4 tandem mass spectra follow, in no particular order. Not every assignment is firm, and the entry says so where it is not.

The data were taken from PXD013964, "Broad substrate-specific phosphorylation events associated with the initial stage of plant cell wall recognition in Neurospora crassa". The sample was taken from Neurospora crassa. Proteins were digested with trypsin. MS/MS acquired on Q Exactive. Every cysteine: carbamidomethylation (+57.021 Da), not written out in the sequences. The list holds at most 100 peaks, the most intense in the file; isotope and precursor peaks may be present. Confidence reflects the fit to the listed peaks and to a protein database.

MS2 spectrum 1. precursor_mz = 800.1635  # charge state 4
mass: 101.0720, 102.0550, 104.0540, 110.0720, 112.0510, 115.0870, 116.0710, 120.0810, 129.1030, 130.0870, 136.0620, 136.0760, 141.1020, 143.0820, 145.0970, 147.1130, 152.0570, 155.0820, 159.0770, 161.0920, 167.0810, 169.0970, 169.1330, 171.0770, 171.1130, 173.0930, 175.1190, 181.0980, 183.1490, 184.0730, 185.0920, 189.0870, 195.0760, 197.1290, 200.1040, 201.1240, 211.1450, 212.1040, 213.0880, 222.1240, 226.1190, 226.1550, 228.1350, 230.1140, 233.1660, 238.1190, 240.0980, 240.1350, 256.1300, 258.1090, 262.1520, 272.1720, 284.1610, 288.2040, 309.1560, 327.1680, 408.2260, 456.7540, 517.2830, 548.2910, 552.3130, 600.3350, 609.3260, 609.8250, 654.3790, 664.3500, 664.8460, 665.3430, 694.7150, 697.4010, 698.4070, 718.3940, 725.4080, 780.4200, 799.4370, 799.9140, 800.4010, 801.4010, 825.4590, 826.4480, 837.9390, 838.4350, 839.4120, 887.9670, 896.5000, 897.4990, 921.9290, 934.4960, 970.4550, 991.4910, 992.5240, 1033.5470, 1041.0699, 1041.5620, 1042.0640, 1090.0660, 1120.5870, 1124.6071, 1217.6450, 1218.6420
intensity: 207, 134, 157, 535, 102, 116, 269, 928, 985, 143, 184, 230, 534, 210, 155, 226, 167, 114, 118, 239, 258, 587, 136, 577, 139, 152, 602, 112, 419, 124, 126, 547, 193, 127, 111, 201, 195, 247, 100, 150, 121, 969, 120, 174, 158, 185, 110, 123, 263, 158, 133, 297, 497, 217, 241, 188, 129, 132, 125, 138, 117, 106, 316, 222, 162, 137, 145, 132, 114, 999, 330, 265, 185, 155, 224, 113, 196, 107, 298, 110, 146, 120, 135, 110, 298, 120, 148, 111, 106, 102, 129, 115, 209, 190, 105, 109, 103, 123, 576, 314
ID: STLPASAPKPS[Phospho]PPIVDLTQPSHAQPGPAISR
Confidence: 60%
Alternative assignments: STLPAS[Phospho]APKPSPPIVDLTQPSHAQPGPAISR, 25%
The doubt is over which residue is modified.
Fragment matches, taking the likeliest candidate: 101.0720 -> immonium Q, 110.0720 -> immonium H, 161.0920 -> a2, 171.0770 -> b2-H2O, 175.1190 -> y1, 189.0870 -> b2, 212.1040 -> internal ASA-H2O, 226.1190 -> internal GPA, 230.1140 -> internal ASA, 238.1190 -> internal PAS-H2O, 256.1300 -> internal PAS, 262.1520 -> y2, 272.1720 -> y5++, 284.1610 -> b3-H2O, 309.1560 -> internal TQP-H2O, 327.1680 -> internal TQP, 517.2830 -> y10++, 552.3130 -> internal PASAPK, 609.3260 -> y12++, 609.8250 -> y12++ 13C, 664.3500 -> y13-H2O++, 664.8460 -> y13-NH3++, 665.3430 -> y13-NH3++ 13C, 697.4010 -> y7, 698.4070 -> y7 13C, 780.4200 -> y15++, 825.4590 -> y8, 837.9390 -> y16++, 838.4350 -> y16++ 13C, 896.5000 -> y9, 897.4990 -> y9 13C, 992.5240 -> y19++, 1033.5470 -> y10, 1041.0699 -> y20++, 1120.5870 -> y11, 1217.6450 -> y12, 1218.6420 -> y12 13C

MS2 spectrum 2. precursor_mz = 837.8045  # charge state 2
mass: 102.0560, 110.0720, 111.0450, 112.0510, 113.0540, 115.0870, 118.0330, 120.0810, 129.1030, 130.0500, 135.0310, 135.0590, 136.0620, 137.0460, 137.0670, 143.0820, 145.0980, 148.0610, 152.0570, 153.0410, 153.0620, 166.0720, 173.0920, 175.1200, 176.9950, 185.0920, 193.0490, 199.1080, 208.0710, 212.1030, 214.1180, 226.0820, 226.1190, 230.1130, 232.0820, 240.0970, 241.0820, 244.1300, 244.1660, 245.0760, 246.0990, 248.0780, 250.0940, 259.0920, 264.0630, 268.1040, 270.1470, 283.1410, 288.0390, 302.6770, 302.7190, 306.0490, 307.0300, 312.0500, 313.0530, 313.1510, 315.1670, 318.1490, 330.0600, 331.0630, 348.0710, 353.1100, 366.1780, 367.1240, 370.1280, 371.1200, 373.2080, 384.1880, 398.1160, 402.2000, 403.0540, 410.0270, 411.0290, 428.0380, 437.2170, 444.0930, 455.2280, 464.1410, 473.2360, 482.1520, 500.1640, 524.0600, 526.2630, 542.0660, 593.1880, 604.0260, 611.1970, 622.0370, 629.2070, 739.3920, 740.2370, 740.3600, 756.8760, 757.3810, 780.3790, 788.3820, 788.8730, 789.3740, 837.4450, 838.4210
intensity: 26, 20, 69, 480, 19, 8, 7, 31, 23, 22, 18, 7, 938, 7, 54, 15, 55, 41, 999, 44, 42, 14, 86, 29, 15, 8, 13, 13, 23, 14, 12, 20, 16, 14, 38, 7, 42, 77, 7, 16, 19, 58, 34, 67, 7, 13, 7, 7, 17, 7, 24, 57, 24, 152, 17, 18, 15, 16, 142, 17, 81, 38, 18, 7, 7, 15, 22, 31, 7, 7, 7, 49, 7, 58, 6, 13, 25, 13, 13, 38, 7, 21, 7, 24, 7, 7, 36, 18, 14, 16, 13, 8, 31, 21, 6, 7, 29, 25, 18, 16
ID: TAAASAAQEEES[Phospho]GDEE
Confidence: 90%
Fragment matches: 102.0560 -> immonium E, 130.0500 -> y1-H2O, 145.0980 -> a2, 148.0610 -> y1, 173.0920 -> b2, 226.1190 -> b3-H2O, 244.1300 -> b3, 259.0920 -> y2-H2O, 315.1670 -> b4, 384.1880 -> b5-H2O, 402.2000 -> b5, 455.2280 -> b6-H2O, 473.2360 -> b6, 526.2630 -> b7-H2O

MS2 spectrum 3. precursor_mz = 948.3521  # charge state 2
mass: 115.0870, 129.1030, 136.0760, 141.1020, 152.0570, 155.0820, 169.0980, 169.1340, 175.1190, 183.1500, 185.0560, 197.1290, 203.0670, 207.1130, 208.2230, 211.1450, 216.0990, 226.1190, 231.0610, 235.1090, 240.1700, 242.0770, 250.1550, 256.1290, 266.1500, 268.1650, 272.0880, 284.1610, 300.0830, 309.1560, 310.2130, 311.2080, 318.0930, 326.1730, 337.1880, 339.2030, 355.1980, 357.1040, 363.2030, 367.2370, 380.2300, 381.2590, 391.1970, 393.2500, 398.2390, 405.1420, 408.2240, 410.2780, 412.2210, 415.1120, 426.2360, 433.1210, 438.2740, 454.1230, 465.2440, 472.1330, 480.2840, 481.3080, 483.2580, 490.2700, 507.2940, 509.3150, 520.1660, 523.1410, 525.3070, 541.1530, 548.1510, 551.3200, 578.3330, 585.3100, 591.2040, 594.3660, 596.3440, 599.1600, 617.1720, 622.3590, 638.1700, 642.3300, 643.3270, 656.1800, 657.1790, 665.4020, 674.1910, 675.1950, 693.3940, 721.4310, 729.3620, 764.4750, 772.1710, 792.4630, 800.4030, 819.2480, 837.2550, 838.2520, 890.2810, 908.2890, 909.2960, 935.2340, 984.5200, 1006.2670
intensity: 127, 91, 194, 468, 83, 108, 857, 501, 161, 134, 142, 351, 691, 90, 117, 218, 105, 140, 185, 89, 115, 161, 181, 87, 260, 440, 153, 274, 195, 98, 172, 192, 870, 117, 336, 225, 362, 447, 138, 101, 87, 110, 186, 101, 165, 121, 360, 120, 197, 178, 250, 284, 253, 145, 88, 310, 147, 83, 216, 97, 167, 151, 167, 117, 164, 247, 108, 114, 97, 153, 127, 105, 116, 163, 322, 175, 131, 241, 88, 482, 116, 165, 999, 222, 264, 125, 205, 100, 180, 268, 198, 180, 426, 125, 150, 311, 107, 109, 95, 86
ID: APVSAGPLVAYGS[Phospho]DDDS[Phospho]D
Confidence: 98%
Fragment matches: 136.0760 -> immonium Y, 141.1020 -> a2, 169.0980 -> b2, 203.0670 -> y2-H3PO4, 216.0990 -> internal SAG, 226.1190 -> internal AGP, 240.1700 -> a3, 250.1550 -> b3-H2O, 266.1500 -> internal PVS-H2O, 268.1650 -> b3, 284.1610 -> internal PVS, 310.2130 -> internal PLV, 318.0930 -> y3-H3PO4, 337.1880 -> b4-H2O, 339.2030 -> internal AGPL, 355.1980 -> b4, 367.2370 -> internal GPLV, 391.1970 -> internal VAYG, 398.2390 -> a5, 408.2240 -> b5-H2O, 412.2210 -> internal PVSAG, 426.2360 -> b5, 433.1210 -> y4-H3PO4, 465.2440 -> b6-H2O, 483.2580 -> b6, 548.1510 -> y5-H3PO4, 665.4020 -> a8, 693.3940 -> b8, 772.1710 -> y7-H3PO4, 792.4630 -> b9, 935.2340 -> y8-H3PO4, 1006.2670 -> y9-H3PO4

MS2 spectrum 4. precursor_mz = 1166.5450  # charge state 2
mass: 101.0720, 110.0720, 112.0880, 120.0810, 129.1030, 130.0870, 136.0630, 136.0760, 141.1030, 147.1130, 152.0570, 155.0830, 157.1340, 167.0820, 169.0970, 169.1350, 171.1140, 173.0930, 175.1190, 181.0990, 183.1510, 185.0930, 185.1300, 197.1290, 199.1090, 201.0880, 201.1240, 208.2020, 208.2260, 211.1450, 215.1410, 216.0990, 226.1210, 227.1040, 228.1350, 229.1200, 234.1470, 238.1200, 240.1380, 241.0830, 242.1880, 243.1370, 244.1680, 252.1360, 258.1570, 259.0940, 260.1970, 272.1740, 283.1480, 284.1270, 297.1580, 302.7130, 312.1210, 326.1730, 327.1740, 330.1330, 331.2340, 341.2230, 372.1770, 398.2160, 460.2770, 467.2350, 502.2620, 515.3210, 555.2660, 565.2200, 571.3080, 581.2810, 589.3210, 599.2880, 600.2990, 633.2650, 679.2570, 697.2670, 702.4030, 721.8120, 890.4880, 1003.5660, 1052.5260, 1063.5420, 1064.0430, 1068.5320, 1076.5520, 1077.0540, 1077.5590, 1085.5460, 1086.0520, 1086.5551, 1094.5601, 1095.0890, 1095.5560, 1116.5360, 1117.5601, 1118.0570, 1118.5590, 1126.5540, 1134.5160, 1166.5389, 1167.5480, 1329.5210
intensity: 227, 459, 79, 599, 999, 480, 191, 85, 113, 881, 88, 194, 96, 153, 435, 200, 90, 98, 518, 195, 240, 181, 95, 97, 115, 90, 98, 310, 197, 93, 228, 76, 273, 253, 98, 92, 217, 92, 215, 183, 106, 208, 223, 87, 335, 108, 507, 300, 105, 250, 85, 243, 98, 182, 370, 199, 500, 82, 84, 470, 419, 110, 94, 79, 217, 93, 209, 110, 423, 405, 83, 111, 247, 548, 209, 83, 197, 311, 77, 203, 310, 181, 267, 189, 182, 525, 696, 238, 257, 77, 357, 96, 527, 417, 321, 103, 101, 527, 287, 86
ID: RTS[Phospho]ASNPM[Oxidation]SSVDLSTIEEALK
Confidence: 90%
Fragment matches: 112.0880 -> immonium R-NH3, 129.1030 -> y1-H2O, 130.0870 -> y1-NH3, 147.1130 -> y1, 242.1880 -> y2-H2O, 258.1570 -> b2, 260.1970 -> y2, 327.1740 -> b3-H3PO4, 331.2340 -> y3, 372.1770 -> internal IEE, 398.2160 -> b4-H3PO4, 460.2770 -> y4, 565.2200 -> b5-H2O, 571.3080 -> y5-H2O, 589.3210 -> y5, 599.2880 -> b6-H3PO4, 679.2570 -> b6-H2O, 697.2670 -> b6, 702.4030 -> y6, 721.8120 -> b13++, 890.4880 -> y8, 1003.5660 -> y9, 1117.5601 -> parent-H3PO4++, 1118.0570 -> parent-H3PO4++ 13C, 1118.5590 -> parent-H3PO4++ 13C2, 1166.5389 -> parent++, 1329.5210 -> b12